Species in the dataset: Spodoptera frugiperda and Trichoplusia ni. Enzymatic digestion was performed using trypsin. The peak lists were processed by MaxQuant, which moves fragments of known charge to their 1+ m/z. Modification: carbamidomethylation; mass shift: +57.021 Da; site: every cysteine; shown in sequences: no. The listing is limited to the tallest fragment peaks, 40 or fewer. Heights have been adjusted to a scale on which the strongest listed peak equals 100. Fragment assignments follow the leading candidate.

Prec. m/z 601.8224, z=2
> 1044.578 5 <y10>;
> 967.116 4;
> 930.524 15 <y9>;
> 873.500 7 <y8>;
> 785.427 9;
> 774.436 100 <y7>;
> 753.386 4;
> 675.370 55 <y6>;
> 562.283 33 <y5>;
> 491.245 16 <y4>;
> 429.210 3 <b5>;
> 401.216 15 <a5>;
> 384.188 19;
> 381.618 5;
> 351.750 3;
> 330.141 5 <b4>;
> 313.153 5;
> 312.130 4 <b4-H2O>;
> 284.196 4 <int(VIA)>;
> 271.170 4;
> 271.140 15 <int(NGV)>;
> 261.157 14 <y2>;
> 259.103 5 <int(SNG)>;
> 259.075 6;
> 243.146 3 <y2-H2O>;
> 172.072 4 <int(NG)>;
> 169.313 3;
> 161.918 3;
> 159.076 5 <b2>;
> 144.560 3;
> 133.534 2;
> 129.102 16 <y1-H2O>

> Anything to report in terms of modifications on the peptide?
No modification to report.

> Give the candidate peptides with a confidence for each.
ASNGVVIATENK
Confidence in the match: confident

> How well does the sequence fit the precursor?
With a calculated m/z of 601.8224, the error comes to 0.0 ppm.

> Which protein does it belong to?
Proteasome subunit alpha type (LOC118278603, A0A2H1VM92, Spodoptera frugiperda), residues 40 to 51; number of other genes with the same peptide: 1.